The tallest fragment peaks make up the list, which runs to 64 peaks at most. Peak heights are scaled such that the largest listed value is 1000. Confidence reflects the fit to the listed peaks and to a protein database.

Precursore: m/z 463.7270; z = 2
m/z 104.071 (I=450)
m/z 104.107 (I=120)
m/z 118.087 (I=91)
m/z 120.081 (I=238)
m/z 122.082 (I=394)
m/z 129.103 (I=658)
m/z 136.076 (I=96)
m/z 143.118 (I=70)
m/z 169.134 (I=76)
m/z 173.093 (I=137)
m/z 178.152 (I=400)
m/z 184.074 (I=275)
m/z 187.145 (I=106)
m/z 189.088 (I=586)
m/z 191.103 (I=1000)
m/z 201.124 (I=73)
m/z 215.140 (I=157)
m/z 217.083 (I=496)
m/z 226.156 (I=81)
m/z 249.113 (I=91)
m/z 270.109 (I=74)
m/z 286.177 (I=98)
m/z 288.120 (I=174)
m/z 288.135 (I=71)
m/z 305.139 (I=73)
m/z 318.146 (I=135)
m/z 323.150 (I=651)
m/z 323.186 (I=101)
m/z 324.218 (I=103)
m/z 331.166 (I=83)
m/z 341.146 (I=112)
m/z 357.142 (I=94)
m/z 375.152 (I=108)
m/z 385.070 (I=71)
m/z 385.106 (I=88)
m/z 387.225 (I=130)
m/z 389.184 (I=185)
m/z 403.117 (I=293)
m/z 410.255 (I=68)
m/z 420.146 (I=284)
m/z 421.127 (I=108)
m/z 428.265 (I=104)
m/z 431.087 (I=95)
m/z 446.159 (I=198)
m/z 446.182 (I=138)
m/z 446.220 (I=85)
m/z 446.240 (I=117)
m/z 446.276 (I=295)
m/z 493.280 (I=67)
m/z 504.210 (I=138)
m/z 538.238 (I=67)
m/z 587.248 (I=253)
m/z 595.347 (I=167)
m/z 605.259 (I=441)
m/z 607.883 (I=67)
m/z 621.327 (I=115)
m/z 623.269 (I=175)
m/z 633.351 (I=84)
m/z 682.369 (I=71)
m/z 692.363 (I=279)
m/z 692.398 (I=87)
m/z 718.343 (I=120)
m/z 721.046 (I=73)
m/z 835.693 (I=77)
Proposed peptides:
1) SEASFTLTA - 0.98
Modified residues: none | Elemental formula: C40H63N9O16 | Matched intensity: 37% | Bond coverage: 5 of 8 | Protein's organism: Homo sapiens | Measured neutral mass: 925.439 Da | Order not fixed by the main ion series: S1-E2, F5-T6, T8-A9
Labelled peaks:
y(2): 191.103
b(2): 217.083
b(3): 288.120
b(4): 375.152
b(6): 623.269
y(2)-H2O: 173.093
y(3)-H2O: 286.177
y(4)-H2O: 387.225
y(6)-H2O: 621.327
y(7)-H2O: 692.363
b(3)-H2O: 270.109
b(4)-H2O: 357.142
b(5)-H2O: 504.210
b(6)-H2O: 605.259
b(7)-H2O: 718.343
a(2): 189.088
immonium F: 120.081

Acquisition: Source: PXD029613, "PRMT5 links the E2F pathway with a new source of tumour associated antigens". The sample was prepared from Homo sapiens. Experimental condition: strain: HCT116; material: colon cancer cells. Measurement was carried out with no protease digestion. Source instrument: Orbitrap Fusion Lumos.